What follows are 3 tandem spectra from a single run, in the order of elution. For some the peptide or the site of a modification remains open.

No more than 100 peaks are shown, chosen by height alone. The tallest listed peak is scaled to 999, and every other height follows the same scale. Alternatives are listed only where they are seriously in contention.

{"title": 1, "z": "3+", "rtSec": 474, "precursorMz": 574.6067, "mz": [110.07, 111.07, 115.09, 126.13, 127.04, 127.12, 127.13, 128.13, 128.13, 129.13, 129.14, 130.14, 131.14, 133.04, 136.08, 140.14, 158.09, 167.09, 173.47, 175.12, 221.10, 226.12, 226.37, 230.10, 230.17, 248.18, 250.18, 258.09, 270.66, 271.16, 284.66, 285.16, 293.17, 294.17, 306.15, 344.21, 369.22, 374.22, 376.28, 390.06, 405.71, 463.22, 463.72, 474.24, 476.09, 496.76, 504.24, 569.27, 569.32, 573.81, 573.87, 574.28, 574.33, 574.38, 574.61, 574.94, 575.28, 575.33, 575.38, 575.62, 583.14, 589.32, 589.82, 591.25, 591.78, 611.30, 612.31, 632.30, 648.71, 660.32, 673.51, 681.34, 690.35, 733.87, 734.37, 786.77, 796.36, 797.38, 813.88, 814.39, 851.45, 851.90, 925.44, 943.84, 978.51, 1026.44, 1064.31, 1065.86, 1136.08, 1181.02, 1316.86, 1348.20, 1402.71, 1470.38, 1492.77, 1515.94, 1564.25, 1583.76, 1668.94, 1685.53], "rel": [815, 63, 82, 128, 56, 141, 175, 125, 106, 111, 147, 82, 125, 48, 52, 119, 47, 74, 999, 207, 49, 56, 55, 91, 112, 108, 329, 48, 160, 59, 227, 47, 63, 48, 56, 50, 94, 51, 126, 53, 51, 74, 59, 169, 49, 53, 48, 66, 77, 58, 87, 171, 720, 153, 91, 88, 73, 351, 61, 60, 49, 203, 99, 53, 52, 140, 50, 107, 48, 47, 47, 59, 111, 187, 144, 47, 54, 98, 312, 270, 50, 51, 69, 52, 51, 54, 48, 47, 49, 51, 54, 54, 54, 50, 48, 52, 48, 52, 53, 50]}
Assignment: (tmt)-SGH(cam)QNDWHGQNR
Certainty: 0.70
Peak annotations:
110.07	imm H
284.66	b3++
175.12	y1
127.13	tag reporter
474.24	y4
129.14	tag reporter
127.12	tag reporter
611.30	y5
126.13	tag reporter
128.13	tag reporter
131.14	tag reporter
230.17	cleaved tag
129.13	tag reporter
128.13	tag reporter
797.38	y6
574.61	prec+++
574.94	prec+++ 13C
130.14	tag reporter
463.22	b6++
575.28	prec+++ 13C2
925.44	b6
111.07	imm H 13C
575.62	prec+++ 13C3
463.72	b6++ 13C
306.15	y5++
1026.44	y8
374.22	b2
405.71	b5++
612.31	y5 13C
158.09	y1-NH3
285.16	b3++ 13C

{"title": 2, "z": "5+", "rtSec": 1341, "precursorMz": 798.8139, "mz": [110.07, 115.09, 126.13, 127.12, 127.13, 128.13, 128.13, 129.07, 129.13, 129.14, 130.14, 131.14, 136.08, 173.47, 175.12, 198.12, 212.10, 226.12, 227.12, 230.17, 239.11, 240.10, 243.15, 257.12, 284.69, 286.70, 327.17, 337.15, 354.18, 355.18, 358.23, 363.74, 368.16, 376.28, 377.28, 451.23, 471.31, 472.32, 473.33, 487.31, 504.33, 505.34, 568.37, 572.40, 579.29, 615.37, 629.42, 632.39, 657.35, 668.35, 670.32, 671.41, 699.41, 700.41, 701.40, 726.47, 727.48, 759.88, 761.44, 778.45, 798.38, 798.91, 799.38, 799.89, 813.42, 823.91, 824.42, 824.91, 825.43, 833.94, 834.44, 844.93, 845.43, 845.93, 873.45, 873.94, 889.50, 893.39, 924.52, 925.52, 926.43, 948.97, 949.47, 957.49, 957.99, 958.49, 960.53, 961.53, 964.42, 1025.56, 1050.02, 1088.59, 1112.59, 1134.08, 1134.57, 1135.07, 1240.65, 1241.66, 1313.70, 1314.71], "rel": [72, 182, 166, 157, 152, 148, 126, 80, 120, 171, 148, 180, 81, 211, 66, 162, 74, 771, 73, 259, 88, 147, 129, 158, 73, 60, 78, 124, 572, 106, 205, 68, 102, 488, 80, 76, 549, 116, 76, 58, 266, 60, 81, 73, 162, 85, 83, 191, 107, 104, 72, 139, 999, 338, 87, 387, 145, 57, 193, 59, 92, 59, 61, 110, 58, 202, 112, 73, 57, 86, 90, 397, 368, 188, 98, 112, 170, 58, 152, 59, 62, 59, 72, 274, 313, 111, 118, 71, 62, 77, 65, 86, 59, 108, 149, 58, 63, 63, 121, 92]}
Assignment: unassigned

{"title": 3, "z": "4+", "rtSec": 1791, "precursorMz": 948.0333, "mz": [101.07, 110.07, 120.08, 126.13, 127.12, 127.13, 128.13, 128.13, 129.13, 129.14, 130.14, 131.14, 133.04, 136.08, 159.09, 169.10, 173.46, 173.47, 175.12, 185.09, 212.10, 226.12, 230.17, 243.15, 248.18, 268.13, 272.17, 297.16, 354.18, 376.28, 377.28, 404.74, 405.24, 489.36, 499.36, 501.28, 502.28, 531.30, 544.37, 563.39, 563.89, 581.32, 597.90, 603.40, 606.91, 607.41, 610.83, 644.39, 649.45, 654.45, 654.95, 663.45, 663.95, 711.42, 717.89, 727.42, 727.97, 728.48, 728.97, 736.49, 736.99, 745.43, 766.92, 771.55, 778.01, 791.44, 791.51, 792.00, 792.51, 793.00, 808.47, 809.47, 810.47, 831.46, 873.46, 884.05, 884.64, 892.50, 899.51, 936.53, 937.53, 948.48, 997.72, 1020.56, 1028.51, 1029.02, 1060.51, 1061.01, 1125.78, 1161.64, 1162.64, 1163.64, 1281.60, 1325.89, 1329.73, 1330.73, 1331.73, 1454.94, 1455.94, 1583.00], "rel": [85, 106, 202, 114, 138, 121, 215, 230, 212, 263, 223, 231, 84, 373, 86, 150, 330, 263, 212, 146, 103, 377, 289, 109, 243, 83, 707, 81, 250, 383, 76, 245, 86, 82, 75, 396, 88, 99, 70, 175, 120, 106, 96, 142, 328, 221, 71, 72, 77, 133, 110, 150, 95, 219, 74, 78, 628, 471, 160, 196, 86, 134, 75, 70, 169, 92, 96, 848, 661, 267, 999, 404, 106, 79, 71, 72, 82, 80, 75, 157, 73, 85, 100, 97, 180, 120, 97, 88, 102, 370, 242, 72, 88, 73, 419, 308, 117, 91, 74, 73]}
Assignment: (tmt)-K(tmt)ALLLQSIEQPSTTSTQSSPAPQQPPLPSAAR with an M+1 precursor
Certainty: 0.98
Peak annotations:
808.47	y8
792.00	b10++
792.51	b10++ 13C
727.97	b9++
728.48	b9++ 13C
1329.73	y13
809.47	y8 13C
501.28	y5
226.12	QP internal
1161.64	y11
606.91	b7++
1330.73	y13 13C
230.17	cleaved tag
793.00	b10++ 13C2
129.14	tag reporter
354.18	PQQ internal
404.74	y8++
1162.64	y11 13C
131.14	tag reporter
128.13	tag reporter
130.14	tag reporter
607.41	b7++ 13C
711.42	y7
128.13	tag reporter
175.12	y1
129.13	tag reporter
563.39	b6++
728.97	b9++ 13C2
936.53	y9
169.10	PA internal
663.45	b8++
185.09	PS internal
127.12	tag reporter
654.45	b8-H2O++
127.13	tag reporter
563.89	b6++ 13C
1331.73	y13 13C2
126.13	tag reporter
654.95	b8-H2O++ 13C
581.32	y11++
810.47	y8 13C2
1125.78	b6
997.72	b5
597.90	b7-H2O++
663.95	b8++ 13C
791.44	y8-NH3
1454.94	b9
502.28	y5 13C
405.24	y8++ 13C
101.07	imm Q
884.64	b4
297.16	APQ internal
499.36	b5++
1455.94	b9 13C
1325.89	b8
937.53	y9 13C
1583.00	b10
1163.64	y11 13C2
884.05	b12++
771.55	b3

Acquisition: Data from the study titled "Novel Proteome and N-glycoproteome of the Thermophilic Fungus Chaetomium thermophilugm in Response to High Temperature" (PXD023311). organism=Thermochaetoides thermophila. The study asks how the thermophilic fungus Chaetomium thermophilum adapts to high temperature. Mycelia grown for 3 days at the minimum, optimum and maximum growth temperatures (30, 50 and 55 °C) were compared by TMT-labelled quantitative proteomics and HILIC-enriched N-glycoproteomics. Experimental condition: strain: CGMCC 3.17990; material: mycelium; medium: CCM medium; time: 3 days growth; temperature: 30, 50 and 55 °C mixed in one TMT set; fraction: 4. Proteolysis: trypsin. Tandem mass spectra were obtained on Q Exactive Plus by means of HCD fragmentation.